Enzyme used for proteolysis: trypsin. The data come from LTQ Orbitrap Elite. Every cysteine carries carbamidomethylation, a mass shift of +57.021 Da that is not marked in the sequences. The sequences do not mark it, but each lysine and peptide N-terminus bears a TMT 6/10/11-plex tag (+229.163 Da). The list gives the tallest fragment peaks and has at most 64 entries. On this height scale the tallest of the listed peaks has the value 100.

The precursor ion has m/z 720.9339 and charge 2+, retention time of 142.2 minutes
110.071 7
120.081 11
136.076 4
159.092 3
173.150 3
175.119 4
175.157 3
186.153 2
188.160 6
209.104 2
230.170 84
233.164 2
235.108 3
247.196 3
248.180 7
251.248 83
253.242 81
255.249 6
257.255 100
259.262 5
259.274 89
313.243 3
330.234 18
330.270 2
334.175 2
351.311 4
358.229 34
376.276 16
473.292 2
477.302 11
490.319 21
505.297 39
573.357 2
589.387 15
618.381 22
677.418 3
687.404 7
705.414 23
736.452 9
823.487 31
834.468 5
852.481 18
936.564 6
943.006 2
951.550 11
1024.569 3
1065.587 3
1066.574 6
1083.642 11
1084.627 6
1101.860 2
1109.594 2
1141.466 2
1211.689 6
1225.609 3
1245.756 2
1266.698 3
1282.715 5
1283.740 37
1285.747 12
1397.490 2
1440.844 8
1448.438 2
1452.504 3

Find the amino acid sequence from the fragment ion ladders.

Taking the precursor at m/z 720.9339 with its charge of 2+, we get a neutral mass of 1439.853 Da.

y ions: C-terminus first, starting mass water plus a proton (19.018):
y1 376.276: +357.258 = K(+229.16)
y2 490.319: +114.043 = N
y3 589.387: +99.068 = V
y4 736.452: +147.065 = F
y5 823.487: +87.035 = S
y6 936.564: +113.077 = L/I
y7 1083.642: +147.078 = F
From the final y ion to the full peptide (MH+): 357.22 = Q with the terminal +229.16

b ions, from the N-terminus, starting at a proton (1.007):
b1 358.229: +357.222 = Q with the terminal +229.16
b2 505.297: +147.068 = F
b3 618.381: +113.084 = L/I
b4 705.414: +87.033 = S
b5 852.481: +147.067 = F
b6 951.550: +99.069 = V
b7 1065.587: +114.037 = N
From: last b ion; to: whole peptide (MH+ - H2O); difference: 357.26 = K(+229.16)

Spectrum assigned to QFISFVNK (calc. 1439.854 Da). These steps cannot tell L from I.

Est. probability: 0.99
Fragment matches:
120.081: Imm-F
230.170: intact tag
330.234: a1
334.175: int(SFV)
358.229: b1
376.276: y1
473.292: y2-17
477.302: a2
490.319: y2
505.297: b2
589.387: y3
618.381: b3
677.418: a4
687.404: b4-18
705.414: b4
736.452: y4
823.487: y5
834.468: b5-18
852.481: b5
936.564: y6
951.550: b6
1065.587: b7
1083.642: y7